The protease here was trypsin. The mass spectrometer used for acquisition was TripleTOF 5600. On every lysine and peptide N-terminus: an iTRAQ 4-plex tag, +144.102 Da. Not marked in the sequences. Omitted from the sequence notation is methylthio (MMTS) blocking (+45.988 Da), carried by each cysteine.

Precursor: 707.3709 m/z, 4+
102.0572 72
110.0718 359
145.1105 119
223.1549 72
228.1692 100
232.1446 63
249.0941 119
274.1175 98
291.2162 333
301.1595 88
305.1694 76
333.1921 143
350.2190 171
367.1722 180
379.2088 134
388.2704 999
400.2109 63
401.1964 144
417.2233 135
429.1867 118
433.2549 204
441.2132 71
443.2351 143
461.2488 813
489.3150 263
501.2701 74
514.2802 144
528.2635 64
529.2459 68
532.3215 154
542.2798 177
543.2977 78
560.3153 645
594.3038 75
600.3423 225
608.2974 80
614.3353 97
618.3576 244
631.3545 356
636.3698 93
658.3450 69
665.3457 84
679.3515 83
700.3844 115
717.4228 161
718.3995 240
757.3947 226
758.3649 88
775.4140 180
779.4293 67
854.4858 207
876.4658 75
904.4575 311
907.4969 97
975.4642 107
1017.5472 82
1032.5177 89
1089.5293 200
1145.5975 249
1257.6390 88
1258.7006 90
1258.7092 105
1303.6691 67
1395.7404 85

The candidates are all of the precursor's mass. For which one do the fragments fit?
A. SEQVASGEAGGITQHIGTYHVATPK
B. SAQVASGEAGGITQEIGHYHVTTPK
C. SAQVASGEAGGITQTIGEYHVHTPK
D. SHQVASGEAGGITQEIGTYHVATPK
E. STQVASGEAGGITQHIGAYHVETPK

STQVASGEAGGITQHIGAYHVETPK, option E. Counting the matched b and y ions gives 4 for A, 4 for B, 4 for C, 4 for D and 22 for E.

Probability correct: 99%
Peak annotations:
| m/z | ion |
|---|---|
| 291.2162 | y1 |
| 388.2704 | y2 |
| 489.3150 | y3 |
| 618.3576 | y4 |
| 717.4228 | y5 |
| 854.4858 | y6 |
| 1017.5472 | y7 |
| 1145.5975 | y9 |
| 1258.7006 | y10 |
| 1395.7404 | y11 |
| 542.2798 | y13³⁺ |
| 232.1446 | b1 |
| 333.1921 | b2 |
| 461.2488 | b3 |
| 560.3153 | b4 |
| 631.3545 | b5 |
| 718.3995 | b6 |
| 775.4140 | b7 |
| 904.4575 | b8 |
| 1032.5177 | b10 |
| 1089.5293 | b11 |
| 1303.6691 | b13 |
| 600.3423 | y4-H2O |
| 443.2351 | b3-H2O |
| 543.2977 | b4-NH3 |
| 614.3353 | b5-NH3 |
| 700.3844 | b6-H2O |
| 757.3947 | b7-H2O |
| 758.3649 | b7-NH3 |
| 433.2549 | a3 |
| 532.3215 | a4 |
| 367.1722 | int TQH |
| 379.2088 | int QHI |
| 429.1867 | int GAYH |
| 529.2459 | int YHVE |
| 110.0718 | imm(H) |
| 145.1105 | cleaved tag |